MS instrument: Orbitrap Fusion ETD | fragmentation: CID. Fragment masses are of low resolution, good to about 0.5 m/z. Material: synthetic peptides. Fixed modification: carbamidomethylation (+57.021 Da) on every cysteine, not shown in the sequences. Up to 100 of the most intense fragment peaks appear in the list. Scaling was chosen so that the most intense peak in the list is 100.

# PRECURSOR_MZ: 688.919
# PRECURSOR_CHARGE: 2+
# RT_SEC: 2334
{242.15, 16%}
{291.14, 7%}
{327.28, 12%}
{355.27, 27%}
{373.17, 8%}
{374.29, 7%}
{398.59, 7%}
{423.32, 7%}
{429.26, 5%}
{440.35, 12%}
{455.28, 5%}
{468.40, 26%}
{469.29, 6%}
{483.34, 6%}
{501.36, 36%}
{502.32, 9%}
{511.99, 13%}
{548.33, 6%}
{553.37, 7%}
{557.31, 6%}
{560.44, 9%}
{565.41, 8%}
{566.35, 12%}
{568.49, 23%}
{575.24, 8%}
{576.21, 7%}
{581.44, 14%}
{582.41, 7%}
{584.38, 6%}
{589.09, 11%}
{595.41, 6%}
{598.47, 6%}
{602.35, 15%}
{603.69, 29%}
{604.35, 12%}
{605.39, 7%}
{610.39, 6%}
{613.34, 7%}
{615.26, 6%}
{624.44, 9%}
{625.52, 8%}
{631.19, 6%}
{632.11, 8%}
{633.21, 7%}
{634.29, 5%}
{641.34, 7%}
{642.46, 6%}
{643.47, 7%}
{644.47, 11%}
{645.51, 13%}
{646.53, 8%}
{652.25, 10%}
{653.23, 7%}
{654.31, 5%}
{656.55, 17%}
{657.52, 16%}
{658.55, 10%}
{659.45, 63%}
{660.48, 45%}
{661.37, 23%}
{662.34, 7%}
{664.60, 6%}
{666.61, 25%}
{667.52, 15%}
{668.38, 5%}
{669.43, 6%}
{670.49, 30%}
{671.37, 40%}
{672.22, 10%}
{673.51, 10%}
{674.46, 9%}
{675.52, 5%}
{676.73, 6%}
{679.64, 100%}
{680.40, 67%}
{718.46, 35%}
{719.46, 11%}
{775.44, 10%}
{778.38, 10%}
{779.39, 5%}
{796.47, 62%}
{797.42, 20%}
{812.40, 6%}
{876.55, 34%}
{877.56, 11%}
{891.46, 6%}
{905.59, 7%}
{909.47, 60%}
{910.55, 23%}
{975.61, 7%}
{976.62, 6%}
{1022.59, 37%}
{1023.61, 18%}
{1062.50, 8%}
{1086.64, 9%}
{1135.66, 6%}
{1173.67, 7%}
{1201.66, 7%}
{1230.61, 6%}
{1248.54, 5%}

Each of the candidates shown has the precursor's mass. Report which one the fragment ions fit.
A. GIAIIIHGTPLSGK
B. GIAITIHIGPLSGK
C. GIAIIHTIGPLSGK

The answer is A. The matched b and y ions number 24 for A, 15 for B and 19 for C.

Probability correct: 0.99
Labelled peaks: 291.14 is y3+ | 501.36 is y5+ | 602.35 is y6+ | 659.45 is y7+ | 796.47 is y8+ | 909.47 is y9+ | 455.28 is y9++ | 1022.59 is y10+ | 511.99 is y10++ | 1135.66 is y11+ | 568.49 is y11++ | 242.15 is b3+ | 355.27 is b4+ | 468.40 is b5+ | 581.44 is b6+ | 718.46 is b7+ | 775.44 is b8+ | 876.55 is b9+ | 1086.64 is b11+ | 1173.67 is b12+ | 483.34 is y5-H2O+ | 584.38 is y6-H2O+ | 641.34 is y7-H2O+ | 891.46 is y9-H2O+ | 327.28 is a4+ | 440.35 is a5+ | 553.37 is a6+ | 679.64 is p-H2O++ | 469.29 is b5+ iso1 | 502.32 is y5+ iso1 | 719.46 is b7+ iso1 | 797.42 is y8+ iso1 | 877.56 is b9+ iso1 | 910.55 is y9+ iso1 | 1023.61 is y10+ iso1